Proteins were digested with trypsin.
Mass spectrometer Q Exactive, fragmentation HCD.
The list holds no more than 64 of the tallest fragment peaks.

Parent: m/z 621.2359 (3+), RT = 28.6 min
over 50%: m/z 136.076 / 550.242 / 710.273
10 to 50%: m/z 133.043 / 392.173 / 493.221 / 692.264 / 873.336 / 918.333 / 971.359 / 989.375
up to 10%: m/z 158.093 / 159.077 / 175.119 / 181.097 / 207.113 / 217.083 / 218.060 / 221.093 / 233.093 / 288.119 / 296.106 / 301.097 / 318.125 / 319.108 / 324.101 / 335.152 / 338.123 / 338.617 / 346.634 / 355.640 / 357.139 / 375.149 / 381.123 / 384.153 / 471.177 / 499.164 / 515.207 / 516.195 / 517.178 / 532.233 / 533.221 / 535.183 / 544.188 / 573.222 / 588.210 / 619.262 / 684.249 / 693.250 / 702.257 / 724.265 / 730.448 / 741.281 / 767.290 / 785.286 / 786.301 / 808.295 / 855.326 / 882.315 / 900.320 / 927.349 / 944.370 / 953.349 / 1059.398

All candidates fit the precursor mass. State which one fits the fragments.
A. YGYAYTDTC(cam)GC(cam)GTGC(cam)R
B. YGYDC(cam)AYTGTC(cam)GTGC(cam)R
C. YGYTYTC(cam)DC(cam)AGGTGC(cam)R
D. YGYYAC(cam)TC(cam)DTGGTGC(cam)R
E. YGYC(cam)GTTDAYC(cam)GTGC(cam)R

Option E: YGYC(cam)GTTDAYC(cam)GTGC(cam)R.

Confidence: 0.99
Assigned peaks:
175.119,y1
335.152,y2
392.173,y3
493.221,y4
550.242,y5
710.273,y6
355.640,y6²⁺
873.336,y7
944.370,y8
1059.398,y9
221.093,b2
384.153,b3
544.188,b4
702.257,b6
918.333,b8
989.375,b9
158.093,y1-NH3
318.125,y2-NH3
375.149,y3-NH3
532.233,y5-H2O
533.221,y5-NH3
692.264,y6-H2O
693.250,y6-NH3
346.634,y6-H2O²⁺
855.326,y7-H2O
927.349,y8-NH3
684.249,b6-H2O
900.320,b8-H2O
971.359,b9-H2O
516.195,a4
159.077,internal GT
217.083,internal TD
218.060,internal C(cam)G
288.119,internal TDA
296.106,internal YC(cam)-CO
301.097,internal C(cam)GT-H2O
319.108,internal C(cam)GT
324.101,internal YC(cam)
381.123,internal GYC(cam)
133.043,Imm-C(cam)
136.076,Imm-Y